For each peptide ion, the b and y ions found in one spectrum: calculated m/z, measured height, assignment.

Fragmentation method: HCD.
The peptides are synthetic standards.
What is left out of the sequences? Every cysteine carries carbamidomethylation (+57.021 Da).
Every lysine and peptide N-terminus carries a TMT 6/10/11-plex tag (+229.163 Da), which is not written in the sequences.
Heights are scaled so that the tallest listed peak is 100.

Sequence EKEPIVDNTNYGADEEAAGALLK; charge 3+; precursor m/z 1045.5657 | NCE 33
359.2128 4 b1
376.2757 74 y1
423.2603 20 b3++
471.7867 13 b4++
489.3598 46 y2
528.3287 58 b5++
577.8629 33 b6++
602.4438 51 y3
635.3764 100 b7++
673.4810 23 y4
692.3978 38 b8++
716.4707 13 b2
730.5024 93 y5
742.9217 32 b9++
799.9431 67 b10++
801.5396 59 y6
845.5133 34 b3
872.5767 48 y7
881.4748 27 b11++
909.9855 19 b12++
942.5660 4 b4
945.5041 6 b13++
1001.6193 22 y8
1003.0176 21 b14++
1055.6501 20 b5
1067.5388 5 b15++
1130.6619 20 y9
1132.0602 13 b16++
1154.7185 17 b6
1167.5787 6 b17++
1245.6888 19 y10
1269.7455 19 b7
1316.7260 5 y11
1373.7474 28 y12
1383.7885 13 b8
1598.8790 4 b10

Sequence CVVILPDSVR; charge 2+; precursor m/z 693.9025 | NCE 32
175.1190 38 y1
274.1874 3 y2
361.2194 100 y3
390.2009 42 b1
489.2693 32 b2
573.2991 17 y5
588.3377 53 b3
686.3832 15 y6
701.4218 59 b4
799.4672 24 y7
814.5058 66 b5
898.5356 31 y8
997.6041 29 y9
1026.5856 35 b7
1113.6176 6 b8
1212.6859 7 b9

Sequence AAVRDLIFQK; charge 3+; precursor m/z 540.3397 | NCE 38
301.2073 11 b1
314.2106 17 b4++
326.2050 7 y3++
371.7241 90 b5++
376.2757 63 y1
428.2661 18 b6++
471.3128 35 b3
484.8082 16 b7++
504.3343 53 y2
558.3423 14 b8++
574.8531 2 y7++
622.3716 20 b9++
624.3873 5 y8++
651.4027 100 y3
659.9059 15 y9++
742.4409 8 b5
764.4868 22 y4
855.5250 4 b6
877.5709 17 y5
968.6090 4 b7
992.5978 8 y6
1115.6775 4 b8
1243.7361 3 b9

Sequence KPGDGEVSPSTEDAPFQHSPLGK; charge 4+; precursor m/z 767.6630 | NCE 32
294.2177 5 b1++
322.2206 2 y4++
376.2757 13 y1
428.7683 33 b4++
433.2972 17 y2
434.2661 6 y6++
521.8003 16 b6++
546.3813 7 y3
571.3345 18 b7++
571.8296 7 y8++
587.4281 14 b1
613.9861 2 y15+++
614.8505 40 b8++
620.3560 15 y9++
643.4340 100 y4
655.8746 26 y10++
706.8929 10 b10++
730.4661 47 y5
757.4167 6 b11++
776.3833 2 y20+++
780.0620 17 b18+++
809.0727 36 b19+++
821.9380 8 b12++
828.4332 4 y13++
856.5293 7 b4
867.5250 18 y6
871.9492 2 y14++
879.4515 74 b13++
914.9701 57 b14++
920.4756 8 y15++
963.4965 4 b15++
963.9916 9 y16++
995.5836 3 y7
1037.0306 8 b16++
1042.5934 5 b6
1101.0599 12 b17++
1106.5579 4 y19++
1141.6617 5 b7
1142.6520 4 y8
1228.6937 9 b8
1239.7047 4 y9

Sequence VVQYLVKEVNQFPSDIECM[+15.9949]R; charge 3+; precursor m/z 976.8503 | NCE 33
175.1190 21 y1
322.1544 3 y2
329.2386 65 b1
428.3070 35 b2
482.1850 11 y3
512.2153 4 y8++
556.3656 22 b3
611.2276 3 y4
644.9233 35 b7++
709.4446 69 b8++
719.4290 14 b4
724.3116 27 y5
758.9788 57 b9++
816.0002 40 b10++
832.5130 16 b5
880.0295 83 b11++
926.3706 3 y7
931.5814 20 b6
953.5638 100 b12++
999.4847 7 y14++
1023.4234 32 y8
1045.6062 5 b14++
1049.0189 3 y15++
1103.1196 32 b15++
1105.5610 4 y16++
1159.6616 6 b16++
1170.4918 10 y9
1187.0927 4 y17++
1224.1830 9 b17++
1251.1219 3 y18++
1300.6561 11 y19++
1304.1982 2 b18++
1377.7159 4 b19++
1412.5933 5 y11
1511.6617 3 y12

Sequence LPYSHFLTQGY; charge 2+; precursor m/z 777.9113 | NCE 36
182.0812 7 y1
239.1026 3 y2
343.2543 33 b1
367.1612 2 y3
414.2343 82 b5++
440.3070 3 b2
468.2089 2 y4
487.7685 36 b6++
544.3105 9 b7++
594.8344 3 b8++
603.3704 21 b3
658.8636 1 b9++
687.3744 2 b10++
690.4024 100 b4
827.4613 39 b5
974.5297 13 b6
1087.6138 4 b7

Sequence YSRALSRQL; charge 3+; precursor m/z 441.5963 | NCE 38
132.1019 32 y1
260.1605 8 y2
308.6925 2 y5++
318.6870 81 b3++
344.2110 3 y6++
354.2055 23 b4++
393.2336 60 b1
410.7476 41 b5++
416.2616 10 y3
422.2616 13 y7++
454.2636 55 b6++
465.7776 16 y8++
480.2656 36 b2
503.2936 100 y4
532.3141 40 b7++
616.3777 31 y5
636.3667 2 b3
687.4148 33 y6
907.5199 3 b6

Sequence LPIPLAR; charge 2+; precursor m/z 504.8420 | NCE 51
175.1190 81 y1
246.1561 12 y2
285.1921 3 y5++
343.2543 100 b1
359.2401 4 y3
440.3070 30 b2
456.2929 37 y4
553.3911 53 b3
569.3770 4 y5
666.4297 21 y6

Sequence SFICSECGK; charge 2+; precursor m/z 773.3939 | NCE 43
317.2022 100 b1
376.2757 28 y1
433.2972 38 y2
464.2707 91 b2
577.3547 44 b3
593.3278 36 y3
722.3704 14 y4
737.3854 23 b4
809.4025 25 y5
824.4174 12 b5
953.4600 12 b6
969.4331 27 y6
1082.5172 8 y7
1229.5856 3 y8

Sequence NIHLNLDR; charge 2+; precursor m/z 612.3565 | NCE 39
175.1190 100 y1
290.1459 6 y2
344.2131 60 b1
354.2237 13 b4++
384.2116 3 y6++
403.2299 7 y3
411.2452 41 b5++
457.2972 47 b2
467.7872 6 b6++
517.2729 9 y4
525.3007 9 b7++
594.3561 50 b3
630.3569 16 y5
707.4402 14 b4
767.4158 24 y6
821.4831 10 b5
880.4999 12 y7
934.5671 3 b6
1049.5941 20 b7

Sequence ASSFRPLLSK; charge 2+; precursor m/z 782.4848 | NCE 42
301.2073 54 b1
376.2757 100 y1
388.2393 35 b2
463.3078 52 y2
475.2714 51 b3
576.3918 25 y3
622.3398 31 b4
778.4409 40 b5
786.5287 80 y5
988.5778 8 b7
1188.6938 15 b9

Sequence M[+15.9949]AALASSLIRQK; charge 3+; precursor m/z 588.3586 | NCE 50
376.2757 100 y1
377.2056 18 b1
387.2634 6 y4++
443.8054 11 y5++
448.2427 26 b2
487.3214 53 y6++
504.3343 89 y2
519.2798 32 b3
566.3560 14 y8++
632.3639 24 b4
658.4166 17 y10++
660.4354 9 y3
693.9351 16 y11++
703.4010 15 b5
973.6356 14 y6
1060.6676 33 y7
1131.7047 34 y8
1244.7888 17 y9
1387.7928 24 b11

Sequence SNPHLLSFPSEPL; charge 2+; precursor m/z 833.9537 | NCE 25
132.1019 3 y1
229.1547 54 y2
358.1973 3 y3
431.2452 4 b2
446.2661 12 b6++
489.7821 11 b7++
542.2820 44 y5
563.3163 12 b8++
611.8427 6 b9++
655.3588 9 b10++
665.3568 7 b4
689.3505 5 y6
719.8801 100 b11++
778.4409 15 b5
891.5250 24 b6
978.5570 12 b7
1125.6254 34 b8
1438.7528 17 b11